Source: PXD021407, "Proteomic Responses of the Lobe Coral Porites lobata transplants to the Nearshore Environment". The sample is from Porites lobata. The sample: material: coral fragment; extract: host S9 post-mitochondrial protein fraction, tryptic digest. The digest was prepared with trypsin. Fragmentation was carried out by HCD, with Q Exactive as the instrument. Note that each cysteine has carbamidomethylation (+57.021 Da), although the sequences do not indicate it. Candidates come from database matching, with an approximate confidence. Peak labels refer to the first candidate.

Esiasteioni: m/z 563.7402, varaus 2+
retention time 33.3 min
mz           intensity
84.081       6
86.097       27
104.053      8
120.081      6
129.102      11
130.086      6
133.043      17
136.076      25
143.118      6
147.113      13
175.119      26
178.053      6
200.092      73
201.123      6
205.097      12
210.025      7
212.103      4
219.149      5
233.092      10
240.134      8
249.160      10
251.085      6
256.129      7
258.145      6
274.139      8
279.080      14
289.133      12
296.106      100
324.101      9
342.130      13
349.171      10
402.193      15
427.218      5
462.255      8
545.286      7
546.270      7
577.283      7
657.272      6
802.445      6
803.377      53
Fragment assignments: 147.113 = y1 +K | 349.171 = y3 +SD | 462.255 = y4 +I | 577.283 = y5 +D | 803.377 = y7 +PE | 402.193 = y7²⁺ | 324.101 = b2 +CY | 129.102 = y1-H2O | 130.086 = y1-NH3 | 133.043 = a1 | 296.106 = a2 | 201.123 = internal IS | 342.130 = internal PED | 657.272 = internal PEDISD | 84.081 = K-NH3 immonium | 86.097 = L/I immonium | 136.076 = Y immonium
Leading candidate: CYPEDISDK - 99%
Elemental formula: C47H71N11O19S | Precursor error: +0.9 ppm | Matched intensity: 56% | Bonds covered: 5 of 8 | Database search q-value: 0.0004 | Observed mass: 1125.466 Da | Order taken from the database: C1-Y2, P3-E4, S7-D8